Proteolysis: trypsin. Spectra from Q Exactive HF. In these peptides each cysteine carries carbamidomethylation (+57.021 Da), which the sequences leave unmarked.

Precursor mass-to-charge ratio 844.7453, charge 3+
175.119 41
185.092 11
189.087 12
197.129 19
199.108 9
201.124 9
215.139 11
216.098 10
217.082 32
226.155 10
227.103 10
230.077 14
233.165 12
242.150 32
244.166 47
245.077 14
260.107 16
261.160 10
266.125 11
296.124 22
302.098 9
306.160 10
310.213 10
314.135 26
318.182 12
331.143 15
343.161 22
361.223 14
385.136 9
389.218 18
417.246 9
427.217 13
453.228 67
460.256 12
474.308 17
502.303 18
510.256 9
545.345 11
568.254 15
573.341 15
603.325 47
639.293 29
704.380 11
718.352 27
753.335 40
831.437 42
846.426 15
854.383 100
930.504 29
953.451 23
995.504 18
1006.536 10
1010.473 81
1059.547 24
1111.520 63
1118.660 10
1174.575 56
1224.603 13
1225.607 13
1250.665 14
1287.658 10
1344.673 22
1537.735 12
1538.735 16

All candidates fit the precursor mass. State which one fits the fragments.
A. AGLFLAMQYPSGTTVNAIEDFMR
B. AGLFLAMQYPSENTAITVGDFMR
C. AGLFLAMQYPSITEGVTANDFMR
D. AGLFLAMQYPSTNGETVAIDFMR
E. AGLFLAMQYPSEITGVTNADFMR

Selected: E, AGLFLAMQYPSEITGVTNADFMR.

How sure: 99%
Fragment annotation:
- 854.383: y7
- 1010.473: y9
- 453.228: y3
- 1111.520: y10
- 175.119: y1
- 753.335: y6
- 217.082: internal-SE
- 242.150: b3
- 639.293: y5
- 314.135: internal-PSE
- 953.451: y8
- 296.124: internal-PSE-H2O
- 197.129: internal-IT-H2O
- 995.504: b9
- 389.218: b4
- 502.303: b5
- 474.308: a5
- 260.107: internal-MQ
- 1538.735: y14 M+1
- 331.143: internal-AMQ
- 568.254: y4
- 573.341: b6
- 361.223: a4
- 1225.607: y11 M+1
- 1224.603: y11
- 427.217: internal-PSEI
- 318.182: internal-GLF
- 233.165: internal-LF-CO
- 1537.735: y14
- 189.087: internal-SE-CO
- 215.139: internal-IT
- 545.345: a6
- 704.380: b7
- 185.092: internal-PS
- 261.160: internal-LF
- 216.098: internal-TN
- 306.160: y2
- 201.124: internal-VT